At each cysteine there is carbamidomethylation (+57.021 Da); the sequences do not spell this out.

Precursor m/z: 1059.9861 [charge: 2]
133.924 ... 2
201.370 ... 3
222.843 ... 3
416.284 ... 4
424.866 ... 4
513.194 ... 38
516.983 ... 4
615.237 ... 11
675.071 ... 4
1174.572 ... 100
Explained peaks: 416.284 = y4, 1174.572 = y11, 513.194 = b5
Potential peptides:
1) (-17.03)-QTENGFDGIPNVSDDMGIVK (low)
Measured neutral mass: 2117.958 Da

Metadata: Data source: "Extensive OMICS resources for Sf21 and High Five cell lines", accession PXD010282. Organisms in this study: Spodoptera frugiperda and Trichoplusia ni. Recorded for this sample: strain: High Five; material: cells; extract: tryptic peptides, high pH reversed-phase prefractionated; method: MaxQuant Andromeda peak list, HCD FTMS. Proteins were cut into peptides with trypsin. These are deconvoluted peaks, so an ion of higher charge, the precursor included, can appear at its 1+ m/z.